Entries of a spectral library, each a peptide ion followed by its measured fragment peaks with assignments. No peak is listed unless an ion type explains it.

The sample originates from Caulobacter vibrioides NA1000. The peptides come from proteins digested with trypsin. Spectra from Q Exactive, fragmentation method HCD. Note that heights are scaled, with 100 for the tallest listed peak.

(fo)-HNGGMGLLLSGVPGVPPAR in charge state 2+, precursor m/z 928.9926
166.061	6	b1
175.119	3	y1
280.103	11	b2
337.126	6	b3
343.209	2	y3
394.146	20	b4
423.235	9	y4-NH3
440.261	100	y4
497.192	6	a5
525.187	12	b5
582.209	25	b6
596.351	3	y6
667.294	11	a7
678.268	7	b7-NH3
693.403	73	y7
695.294	31	b7
790.365	3	b8-H2O
791.357	6	b8-NH3
792.476	3	y8
808.375	19	b8
849.493	17	y9
919.983	14	parent-H2O²⁺
920.485	24	parent-NH3²⁺
921.465	17	b9
936.526	46	y10
991.473	6	b10-NH3
1008.501	2	b10
1047.510	6	b11-H2O
1049.611	35	y11
1065.519	3	b11
1147.568	3	b12-NH3
1162.689	28	y12
1275.787	9	y13
1332.791	19	y14
1417.728	9	b15
1418.734	10	b15+i
1520.846	3	y16
1577.877	3	y17
Posterior probability: 90%